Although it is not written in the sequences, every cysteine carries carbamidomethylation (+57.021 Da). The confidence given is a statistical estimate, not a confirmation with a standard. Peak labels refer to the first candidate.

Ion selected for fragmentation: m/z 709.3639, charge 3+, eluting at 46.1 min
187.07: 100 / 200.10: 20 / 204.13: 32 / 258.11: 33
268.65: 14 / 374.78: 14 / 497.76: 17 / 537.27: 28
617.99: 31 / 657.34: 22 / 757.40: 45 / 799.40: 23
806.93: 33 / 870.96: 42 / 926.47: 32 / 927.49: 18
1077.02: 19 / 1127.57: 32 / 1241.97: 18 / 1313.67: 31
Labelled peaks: b2 (187.07) | int(AQ) (200.10) | y2 (204.13) | b3 (258.11) | y5 (537.27) | y12²⁺ (657.34) | y14²⁺ (757.40) | y7 (799.40) | y15²⁺ (806.93) | y17²⁺ (870.96) | y18-NH3²⁺ (926.47) | y8 (927.49) | y10 (1127.57) | y12 (1313.67)
Peptide call: DAAQGAVSLSVAEKYVDAFGK, probability 0.99
PTMs: none
Bond coverage: 11 of 20
From protein: Prohibitin-like protein (CTHT_0041710, G0SAB8)
Stretches of unproven order: D1-A2, G5-A6, S8-L9, S10-V11, A12-E13, Y15-V16, D17-F19, G20-K21

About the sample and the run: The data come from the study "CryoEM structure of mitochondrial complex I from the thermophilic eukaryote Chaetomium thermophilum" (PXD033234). This one is from Thermochaetoides thermophila. Purified complex I reduced with TCEP, alkylated with IAA, digested on S-Trap, C18 desalted; nanoLC on 50 cm C18 column, 45 min gradient, Orbitrap Fusion Lumos data-dependent HCD. Conditions of this sample: material: purified mitochondrial complex I. The proteins underwent trypsin digestion. Which instrument and fragmentation? Orbitrap Fusion Lumos and HCD.